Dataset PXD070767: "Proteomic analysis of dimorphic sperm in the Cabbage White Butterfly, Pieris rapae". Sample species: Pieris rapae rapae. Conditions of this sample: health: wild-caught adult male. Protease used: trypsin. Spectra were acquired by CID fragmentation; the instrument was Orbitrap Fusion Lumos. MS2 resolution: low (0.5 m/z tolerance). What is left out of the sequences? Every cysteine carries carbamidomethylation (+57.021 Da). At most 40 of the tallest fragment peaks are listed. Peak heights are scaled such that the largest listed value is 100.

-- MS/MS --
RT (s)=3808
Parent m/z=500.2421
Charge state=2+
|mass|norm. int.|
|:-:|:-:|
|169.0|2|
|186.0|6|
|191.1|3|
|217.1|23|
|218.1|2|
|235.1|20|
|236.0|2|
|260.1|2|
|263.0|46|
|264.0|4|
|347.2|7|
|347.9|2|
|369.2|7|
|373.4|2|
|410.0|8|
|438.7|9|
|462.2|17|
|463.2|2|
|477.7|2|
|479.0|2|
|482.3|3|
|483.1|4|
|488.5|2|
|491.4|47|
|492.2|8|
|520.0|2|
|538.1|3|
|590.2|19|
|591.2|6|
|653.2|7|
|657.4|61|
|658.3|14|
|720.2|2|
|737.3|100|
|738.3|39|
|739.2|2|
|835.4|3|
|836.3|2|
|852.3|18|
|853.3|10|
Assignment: FDFQDSIK
Assignment confidence: almost certain
Modifications: none; Molecular formula: C46H66N10O15; Bonds covered: 6 of 7; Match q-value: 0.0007
What each peak is:
- 235.1: a2
- 260.1: y2
- 263.0: b2
- 347.2: y3
- 369.2: y6(2+)
- 410.0: b3
- 462.2: y4
- 463.2: y4 iso1
- 491.4: precursor-H2O(2+)
- 520.0: b4-H2O
- 538.1: b4
- 590.2: y5
- 591.2: y5 iso1
- 653.2: b5
- 737.3: y6
- 738.3: y6 iso1
- 852.3: y7